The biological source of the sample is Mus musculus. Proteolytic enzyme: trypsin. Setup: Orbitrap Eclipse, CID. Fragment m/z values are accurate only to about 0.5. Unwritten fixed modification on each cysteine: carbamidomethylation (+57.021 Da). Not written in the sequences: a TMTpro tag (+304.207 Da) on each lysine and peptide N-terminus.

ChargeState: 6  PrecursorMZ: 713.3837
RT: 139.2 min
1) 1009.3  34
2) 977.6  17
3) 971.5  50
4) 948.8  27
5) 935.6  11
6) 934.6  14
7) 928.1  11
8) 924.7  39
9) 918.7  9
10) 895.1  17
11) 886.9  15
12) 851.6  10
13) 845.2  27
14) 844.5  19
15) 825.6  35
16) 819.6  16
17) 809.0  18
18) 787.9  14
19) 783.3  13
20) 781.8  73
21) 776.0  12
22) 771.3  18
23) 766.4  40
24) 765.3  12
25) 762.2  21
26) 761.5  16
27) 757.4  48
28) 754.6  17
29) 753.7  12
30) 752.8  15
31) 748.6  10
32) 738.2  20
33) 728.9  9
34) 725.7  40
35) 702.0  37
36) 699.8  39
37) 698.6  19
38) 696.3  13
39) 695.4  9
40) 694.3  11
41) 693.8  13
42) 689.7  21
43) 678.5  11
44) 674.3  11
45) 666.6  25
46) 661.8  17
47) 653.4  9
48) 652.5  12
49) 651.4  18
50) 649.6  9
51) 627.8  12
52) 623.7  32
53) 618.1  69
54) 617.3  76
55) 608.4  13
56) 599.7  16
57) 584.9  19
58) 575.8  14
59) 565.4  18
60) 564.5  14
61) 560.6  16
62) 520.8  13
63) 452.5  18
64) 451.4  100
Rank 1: M(ox)IEEDTEEEEDKASVLGQLASLPGLDLSSLK
Posterior probability: 90%
Close rivals: none in contention
Modified residues: oxidation on M1 | Monoisotopic mass: 4274.2549 Da | Share of listed intensity explained: 13% | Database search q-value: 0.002
Ions assigned: y1 +K (451.4), y2 +L (564.5), y3 +S (651.4), y5 +LS (851.6), b2 +M(ox)I (565.4), b3 +E (694.3), y1 M+1 (452.5)